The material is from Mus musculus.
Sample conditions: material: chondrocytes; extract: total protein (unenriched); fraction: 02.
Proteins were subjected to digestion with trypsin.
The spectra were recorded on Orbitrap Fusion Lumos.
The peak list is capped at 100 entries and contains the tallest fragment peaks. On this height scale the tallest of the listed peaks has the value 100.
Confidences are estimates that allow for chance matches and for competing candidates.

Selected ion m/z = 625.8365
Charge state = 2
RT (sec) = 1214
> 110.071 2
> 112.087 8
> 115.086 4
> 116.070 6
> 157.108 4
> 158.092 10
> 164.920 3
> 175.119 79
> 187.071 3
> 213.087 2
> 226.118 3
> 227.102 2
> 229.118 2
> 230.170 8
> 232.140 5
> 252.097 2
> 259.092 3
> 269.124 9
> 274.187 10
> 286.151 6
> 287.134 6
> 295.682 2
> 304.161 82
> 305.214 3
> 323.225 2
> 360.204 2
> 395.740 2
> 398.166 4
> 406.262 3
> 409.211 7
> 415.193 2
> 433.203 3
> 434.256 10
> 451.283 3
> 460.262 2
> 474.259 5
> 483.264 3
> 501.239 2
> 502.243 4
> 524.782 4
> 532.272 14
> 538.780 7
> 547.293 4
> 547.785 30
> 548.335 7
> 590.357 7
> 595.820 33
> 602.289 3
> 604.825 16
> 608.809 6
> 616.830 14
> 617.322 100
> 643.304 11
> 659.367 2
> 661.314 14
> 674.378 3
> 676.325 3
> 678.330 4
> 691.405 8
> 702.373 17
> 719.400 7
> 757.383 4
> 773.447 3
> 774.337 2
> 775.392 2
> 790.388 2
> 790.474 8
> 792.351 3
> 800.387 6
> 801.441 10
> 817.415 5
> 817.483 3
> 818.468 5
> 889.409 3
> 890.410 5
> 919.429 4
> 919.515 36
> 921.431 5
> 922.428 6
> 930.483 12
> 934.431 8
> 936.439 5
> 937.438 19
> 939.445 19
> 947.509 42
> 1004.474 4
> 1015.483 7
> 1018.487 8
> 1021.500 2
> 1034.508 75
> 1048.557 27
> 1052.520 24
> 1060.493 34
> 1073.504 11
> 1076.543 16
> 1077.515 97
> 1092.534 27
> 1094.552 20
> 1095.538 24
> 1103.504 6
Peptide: (+304.21)-EREVEER, very high, 99%
Modified residues: a TMTpro tag on the N-terminus
Molecular formula: C45[13C]7H88N14[15N]2O19
Calculated monoisotopic mass: 1249.6587 Da
Share of listed intensity explained: 49%
Protein: Eukaryotic translation initiation factor 4B (Eif4b, Q8BGD9)
Position in protein: 373-379
Observed mass: 1249.658 Da
Order taken from the database: none
Ions assigned: y1 175.119, y2 304.161, y3 433.203, y4 532.272, y5 661.314, y6 817.415, y6++ 409.211, b1 434.256, b2 590.357, b3 719.400, b4 818.468, b5 947.509, b5++ 474.259, b6 1076.543, b6++ 538.780, y1-H2O 157.108, y1-NH3 158.092, y2-H2O 286.151, y2-NH3 287.134, y3-H2O 415.193, y5-H2O 643.304, y6-NH3 800.387, b3-NH3 702.373, b4-NH3 801.441, b5-NH3 930.483, a1 406.262, a3 691.405, a4 790.474, a5 919.515, a6 1048.557, p-H2O++ 616.830, p-NH3++ 617.322, int EV 229.118, int EE 259.092, immonium R-NH3 112.087, intact tag 305.214